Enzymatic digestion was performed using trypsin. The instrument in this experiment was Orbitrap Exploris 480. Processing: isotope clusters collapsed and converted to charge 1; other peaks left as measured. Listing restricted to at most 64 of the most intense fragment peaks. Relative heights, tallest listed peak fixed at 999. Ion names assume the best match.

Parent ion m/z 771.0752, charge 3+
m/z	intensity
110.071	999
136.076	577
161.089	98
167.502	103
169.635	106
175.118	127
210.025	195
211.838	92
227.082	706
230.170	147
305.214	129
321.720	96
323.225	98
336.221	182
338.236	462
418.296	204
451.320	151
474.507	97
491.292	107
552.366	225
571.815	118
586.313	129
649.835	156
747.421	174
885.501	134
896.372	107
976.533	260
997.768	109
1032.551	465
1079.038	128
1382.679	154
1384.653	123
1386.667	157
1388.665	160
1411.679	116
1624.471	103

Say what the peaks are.
451.32  y1
552.37  y2
885.50  y5
571.82  y7^2+
418.30  b1
747.42  b4
1032.55  b7
649.84  b9^2+
110.07  imm H
305.21  cleaved tag

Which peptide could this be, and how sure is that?
(+304.21)-IEEALDGHEQGFETK(+304.21), high, 99%

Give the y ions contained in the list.
y1, y2, y5 and y7.

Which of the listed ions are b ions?
b1, b4, b7 and b9.

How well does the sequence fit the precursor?
The m/z calculates to 771.0736, so the error is +2.1 ppm.

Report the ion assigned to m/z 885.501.
m/z 885.501 is identified as y5, representing the last 5 residues (GFETK), charge 1+.